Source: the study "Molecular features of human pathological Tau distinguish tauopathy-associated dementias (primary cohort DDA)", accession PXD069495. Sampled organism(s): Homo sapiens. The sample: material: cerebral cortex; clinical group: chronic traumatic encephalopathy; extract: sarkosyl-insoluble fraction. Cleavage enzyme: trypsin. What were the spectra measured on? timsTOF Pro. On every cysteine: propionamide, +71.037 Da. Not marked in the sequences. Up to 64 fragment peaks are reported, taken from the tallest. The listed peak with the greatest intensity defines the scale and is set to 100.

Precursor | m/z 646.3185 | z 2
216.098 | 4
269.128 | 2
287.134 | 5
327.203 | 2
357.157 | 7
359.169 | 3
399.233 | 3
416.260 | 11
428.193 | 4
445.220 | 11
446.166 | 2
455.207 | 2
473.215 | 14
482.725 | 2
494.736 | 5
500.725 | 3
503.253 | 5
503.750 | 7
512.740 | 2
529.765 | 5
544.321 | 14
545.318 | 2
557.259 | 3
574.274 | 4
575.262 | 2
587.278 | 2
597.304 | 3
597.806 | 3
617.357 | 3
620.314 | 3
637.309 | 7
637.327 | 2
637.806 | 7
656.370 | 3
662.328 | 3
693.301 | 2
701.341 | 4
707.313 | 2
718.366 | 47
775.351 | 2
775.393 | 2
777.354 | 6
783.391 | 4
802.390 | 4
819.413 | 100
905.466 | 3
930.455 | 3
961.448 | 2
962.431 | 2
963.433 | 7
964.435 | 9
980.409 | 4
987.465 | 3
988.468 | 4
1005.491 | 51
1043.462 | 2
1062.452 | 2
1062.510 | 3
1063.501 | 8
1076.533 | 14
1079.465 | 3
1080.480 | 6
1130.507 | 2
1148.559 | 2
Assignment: SGAAWTCQQLR - confident, 99%
Modified residues: only the fixed ones; Chemical formula: C54H86N18O17S; Error: +6.6 ppm; Share of listed intensity explained: 69%; Bonds covered: 6 of 10; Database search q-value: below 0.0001; Protein's organism: Homo sapiens; Precursor neutral mass: 1290.622 Da; Order not fixed by the main ion series: S1-A3, Q9-R11
Fragment assignments:
216.098 | 4 <b3>
269.128 | 2 <b4-H2O>
287.134 | 5 <b4>
327.203 | 2 <?>
357.157 | 7 <?>
359.169 | 3 <int AWT>
399.233 | 3 <y3-NH3>
416.260 | 11 <y3>
428.193 | 4 <?>
445.220 | 11 <a5>
446.166 | 2 <?>
455.207 | 2 <b5-H2O>
473.215 | 14 <b5>
482.725 | 2 <?>
494.736 | 5 <y7-NH3++>
500.725 | 3 <?>
503.253 | 5 <y7++>
503.750 | 7 <?>
512.740 | 2 <?>
529.765 | 5 <y8-H2O++>
544.321 | 14 <y4>
545.318 | 2 <?>
557.259 | 3 <?>
574.274 | 4 <?>
575.262 | 2 <?>
587.278 | 2 <?>
597.304 | 3 <?>
597.806 | 3 <?>
617.357 | 3 <?>
620.314 | 3 <?>
637.309 | 7 <p-H2O++>
637.327 | 2 <?>
637.806 | 7 <p-NH3++>
656.370 | 3 <?>
662.328 | 3 <?>
693.301 | 2 <?>
701.341 | 4 <y5-NH3>
707.313 | 2 <?>
718.366 | 47 <y5>
775.351 | 2 <?>
775.393 | 2 <?>
777.354 | 6 <?>
783.391 | 4 <?>
802.390 | 4 <y6-NH3>
819.413 | 100 <y6>
905.466 | 3 <?>
930.455 | 3 <?>
961.448 | 2 <?>
962.431 | 2 <?>
963.433 | 7 <?>
964.435 | 9 <?>
980.409 | 4 <?>
987.465 | 3 <?>
988.468 | 4 <y7-NH3>
1005.491 | 51 <y7>
1043.462 | 2 <?>
1062.452 | 2 <?>
1062.510 | 3 <?>
1063.501 | 8 <?>
1076.533 | 14 <y8>
1079.465 | 3 <?>
1080.480 | 6 <?>
1130.507 | 2 <?>
1148.559 | 2 <?>